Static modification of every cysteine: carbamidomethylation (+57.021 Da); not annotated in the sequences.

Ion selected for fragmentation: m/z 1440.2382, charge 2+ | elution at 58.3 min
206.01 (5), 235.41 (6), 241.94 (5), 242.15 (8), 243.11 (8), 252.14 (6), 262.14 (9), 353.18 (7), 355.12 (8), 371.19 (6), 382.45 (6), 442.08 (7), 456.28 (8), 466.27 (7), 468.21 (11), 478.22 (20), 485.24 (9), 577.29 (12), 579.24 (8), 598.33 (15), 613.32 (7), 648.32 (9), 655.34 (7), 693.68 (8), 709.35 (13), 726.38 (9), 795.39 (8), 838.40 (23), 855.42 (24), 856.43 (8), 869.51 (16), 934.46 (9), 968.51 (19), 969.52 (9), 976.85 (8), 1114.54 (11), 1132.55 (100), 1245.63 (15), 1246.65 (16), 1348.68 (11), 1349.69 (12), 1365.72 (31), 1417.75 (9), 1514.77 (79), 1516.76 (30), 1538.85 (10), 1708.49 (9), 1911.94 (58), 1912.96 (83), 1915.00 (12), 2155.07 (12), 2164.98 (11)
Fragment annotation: 262.14 [y2 +DK], 478.22 [y4 +SE], 577.29 [y5 +V], 648.32 [y6 +A], 934.46 [y9 +GTQ], 1132.55 [y11 +PT], 1245.63 [y12 +L], 709.35 [y14++ +TA], 1514.77 [y15 +P], 1911.94 [y19], 242.15 [b3 +AGI], 371.19 [b4 +E], 598.33 [b6 +LN], 726.38 [b7 +Q], 855.42 [b8 +E], 968.51 [b9 +L], 1365.72 [b13], 1114.54 [y11-H2O], 1246.65 [y24-NH3++], 353.18 [b4-H2O], 466.27 [b5-H2O], 838.40 [b8-NH3], 1348.68 [b13-NH3], 243.11 [internal NQ], 485.24 [internal ELNQ], 1912.96 [y19 M+1]
Match: AGIELNQELPSNVPTALPTGTQAVSEDK - very likely, 95%
Molecular formula: C123H203N33O46
Theoretical neutral mass: 2878.4560 Da
Intensity explained: 71%
Cleavages seen: 15 of 27
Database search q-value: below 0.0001
Precursor neutral mass: 2878.462 Da
Order not fixed by the main ion series: A1-I3, L5-N6, P10-V13, T15-A16, P18-T19, G20-Q22, S25-E26, D27-K28

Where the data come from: Protease for the digest: trypsin. Fragmented by HCD.